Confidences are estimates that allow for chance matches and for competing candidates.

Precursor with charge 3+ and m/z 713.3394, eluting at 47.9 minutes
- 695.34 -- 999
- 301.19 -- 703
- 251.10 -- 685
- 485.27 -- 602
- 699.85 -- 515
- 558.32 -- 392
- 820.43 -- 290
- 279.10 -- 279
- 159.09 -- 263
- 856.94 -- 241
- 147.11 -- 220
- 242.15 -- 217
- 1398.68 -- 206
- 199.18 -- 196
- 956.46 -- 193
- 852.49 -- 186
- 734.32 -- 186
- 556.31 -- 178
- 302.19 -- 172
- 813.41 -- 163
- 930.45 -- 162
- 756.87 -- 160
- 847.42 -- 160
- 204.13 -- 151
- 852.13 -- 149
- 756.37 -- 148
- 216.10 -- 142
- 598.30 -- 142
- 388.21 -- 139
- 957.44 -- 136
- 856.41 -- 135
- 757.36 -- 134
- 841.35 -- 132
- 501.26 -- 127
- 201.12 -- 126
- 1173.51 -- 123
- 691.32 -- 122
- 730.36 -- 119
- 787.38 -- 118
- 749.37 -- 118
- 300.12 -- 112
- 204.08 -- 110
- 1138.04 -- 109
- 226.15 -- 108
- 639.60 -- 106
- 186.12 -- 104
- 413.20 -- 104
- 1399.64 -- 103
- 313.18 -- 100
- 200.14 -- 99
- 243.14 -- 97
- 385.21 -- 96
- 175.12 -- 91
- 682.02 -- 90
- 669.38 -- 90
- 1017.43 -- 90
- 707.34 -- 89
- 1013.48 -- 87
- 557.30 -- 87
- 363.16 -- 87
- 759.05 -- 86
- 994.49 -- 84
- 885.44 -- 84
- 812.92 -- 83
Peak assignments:
y1 +K: 147.11
y5: 558.32
y12: 1398.68
y12++: 699.85
y14++ +QV: 813.41
y16++ +FS: 930.45
b2 +DY: 279.10
a2: 251.10
p-H2O+++: 707.34
FSQ internal: 363.16
Proposed sequence: DYFSQVPKEEQNDPNTVK (confidence 90%)
Chemical formula: C93H140N24O34
Share of listed intensity explained: 23%
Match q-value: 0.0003
Protein match: Serine protease FAM111A (Fam111a, Q9D2L9)
Position in protein: 22-39
Neutral mass: 2136.996 Da

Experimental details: organism=Mus musculus. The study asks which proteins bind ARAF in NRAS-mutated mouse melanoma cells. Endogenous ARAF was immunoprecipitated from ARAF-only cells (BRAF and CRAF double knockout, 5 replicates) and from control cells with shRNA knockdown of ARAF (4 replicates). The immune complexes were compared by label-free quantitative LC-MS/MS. Sample details: strain: NRAS-mutated mouse melanoma cells; material: cultured melanoma cells; medium: HAM F-12 with 10% fetal bovine serum; extract: anti-ARAF immunoprecipitation, on-bead tryptic digest. Proteins were cut into peptides with trypsin. Measured on Q Exactive HF-X (HCD).